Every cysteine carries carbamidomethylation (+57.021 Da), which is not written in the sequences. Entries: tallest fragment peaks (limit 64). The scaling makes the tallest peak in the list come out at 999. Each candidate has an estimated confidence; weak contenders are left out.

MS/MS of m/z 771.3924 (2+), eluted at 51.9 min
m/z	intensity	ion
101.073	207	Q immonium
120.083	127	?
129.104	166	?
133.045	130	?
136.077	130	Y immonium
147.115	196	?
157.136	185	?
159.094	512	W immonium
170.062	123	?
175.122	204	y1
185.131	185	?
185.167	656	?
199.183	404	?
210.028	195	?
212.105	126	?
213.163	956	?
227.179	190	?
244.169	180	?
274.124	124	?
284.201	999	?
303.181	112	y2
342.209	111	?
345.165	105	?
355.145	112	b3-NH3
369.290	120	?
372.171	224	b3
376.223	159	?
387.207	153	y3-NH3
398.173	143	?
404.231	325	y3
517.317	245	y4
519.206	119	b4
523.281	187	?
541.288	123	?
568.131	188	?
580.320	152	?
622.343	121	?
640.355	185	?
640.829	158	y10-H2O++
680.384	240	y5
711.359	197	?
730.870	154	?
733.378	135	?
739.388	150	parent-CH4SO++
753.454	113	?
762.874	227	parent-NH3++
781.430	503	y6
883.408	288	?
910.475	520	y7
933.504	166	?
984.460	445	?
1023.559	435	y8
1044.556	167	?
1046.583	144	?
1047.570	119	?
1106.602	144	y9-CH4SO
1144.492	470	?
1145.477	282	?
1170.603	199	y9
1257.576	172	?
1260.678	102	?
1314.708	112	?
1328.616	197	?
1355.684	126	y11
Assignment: WGQM(+15.99)LETYLTQR
Estimated confidence: high
PTMs: oxidation on M4
Chemical formula: C68H104N18O21S
Precursor error: +23.2 ppm
Intensity explained: 34%
Organism: Carnobacterium divergens
Measured neutral mass: 1540.770 Da
Residues the ladder does not order: G2-Q3

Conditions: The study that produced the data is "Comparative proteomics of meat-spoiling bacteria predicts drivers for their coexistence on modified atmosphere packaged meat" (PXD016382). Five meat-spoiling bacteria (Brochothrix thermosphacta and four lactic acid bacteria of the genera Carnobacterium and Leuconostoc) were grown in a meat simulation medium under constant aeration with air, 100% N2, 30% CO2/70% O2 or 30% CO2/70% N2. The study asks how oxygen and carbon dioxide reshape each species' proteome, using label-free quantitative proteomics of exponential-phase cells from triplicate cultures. Recorded for this sample: material: bacterial cells; medium: meat simulation medium; time: exponential growth phase. Proteins were cut into peptides with trypsin. The spectra come from Q Exactive HF-X, and fragmentation was by HCD.